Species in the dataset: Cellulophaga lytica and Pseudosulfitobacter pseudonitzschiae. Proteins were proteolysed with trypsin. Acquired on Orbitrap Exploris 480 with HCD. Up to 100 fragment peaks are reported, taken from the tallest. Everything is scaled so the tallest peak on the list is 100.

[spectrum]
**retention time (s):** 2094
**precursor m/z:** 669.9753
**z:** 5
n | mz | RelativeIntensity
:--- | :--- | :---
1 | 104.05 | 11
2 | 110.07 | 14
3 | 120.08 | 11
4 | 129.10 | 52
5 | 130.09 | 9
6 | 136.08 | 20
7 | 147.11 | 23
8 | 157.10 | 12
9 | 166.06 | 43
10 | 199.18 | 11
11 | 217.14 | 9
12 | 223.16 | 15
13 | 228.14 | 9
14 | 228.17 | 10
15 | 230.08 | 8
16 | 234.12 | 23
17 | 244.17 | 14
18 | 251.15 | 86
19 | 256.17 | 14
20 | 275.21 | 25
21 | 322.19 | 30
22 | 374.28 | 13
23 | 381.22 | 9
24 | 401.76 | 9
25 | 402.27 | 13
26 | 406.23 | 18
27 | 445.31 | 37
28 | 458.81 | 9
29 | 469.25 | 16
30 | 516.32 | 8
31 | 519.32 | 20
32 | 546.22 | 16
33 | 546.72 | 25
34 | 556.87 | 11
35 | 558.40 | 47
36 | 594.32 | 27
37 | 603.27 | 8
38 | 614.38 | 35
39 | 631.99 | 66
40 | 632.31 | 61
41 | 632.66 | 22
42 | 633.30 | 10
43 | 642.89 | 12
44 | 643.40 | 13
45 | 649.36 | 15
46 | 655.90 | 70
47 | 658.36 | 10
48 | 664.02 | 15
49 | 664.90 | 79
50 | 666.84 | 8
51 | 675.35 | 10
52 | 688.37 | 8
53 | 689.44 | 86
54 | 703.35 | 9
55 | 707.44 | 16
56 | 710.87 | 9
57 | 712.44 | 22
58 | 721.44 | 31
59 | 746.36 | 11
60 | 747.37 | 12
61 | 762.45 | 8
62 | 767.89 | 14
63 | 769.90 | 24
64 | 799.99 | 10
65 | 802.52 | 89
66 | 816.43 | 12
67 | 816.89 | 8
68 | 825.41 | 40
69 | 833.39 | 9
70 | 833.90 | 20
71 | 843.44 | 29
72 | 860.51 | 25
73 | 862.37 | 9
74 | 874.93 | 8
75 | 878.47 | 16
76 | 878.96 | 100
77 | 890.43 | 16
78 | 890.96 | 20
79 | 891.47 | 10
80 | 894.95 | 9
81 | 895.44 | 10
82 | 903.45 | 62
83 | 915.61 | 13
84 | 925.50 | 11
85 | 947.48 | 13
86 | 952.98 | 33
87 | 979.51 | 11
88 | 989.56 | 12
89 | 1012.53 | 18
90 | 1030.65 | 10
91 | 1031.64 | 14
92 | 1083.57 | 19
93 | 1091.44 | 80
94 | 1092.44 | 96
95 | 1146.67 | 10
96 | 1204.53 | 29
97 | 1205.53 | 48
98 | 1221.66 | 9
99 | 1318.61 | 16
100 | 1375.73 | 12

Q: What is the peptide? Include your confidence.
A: KPILILHSPIDTIVGVDNAQELYLNAHHPK
Certainty: 99%
Other possibilities: none

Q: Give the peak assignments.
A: Imm-H (110.07), y1-H2O (129.10), y1-NH3 (130.09), Imm-Y (136.08), y1 (147.11), y2 (244.17), internal VGV (256.17), y3 (381.22), b10++ (556.87), b11++ (614.38), b12-H2O++ (655.90), b12++ (664.90), y11-NH3++ (666.84), y11++ (675.35), y6 (703.35), y12++ (710.87), b13-H2O++ (712.44), b13++ (721.44), b14-NH3++ (762.45), y13++ (767.89), y14-NH3++ (816.89), y14++ (825.41), y15++ (874.93), y16-NH3++ (894.95), y16++ (903.45), y17++ (952.98), y8 (979.51), y10 (1221.66)
Likely also present: KINFLTSNTEDLLITTGK, charge 3, m/z 670.04; its peaks: y4 (406.23), y5 (519.32), y8 (860.51), y9 (989.56)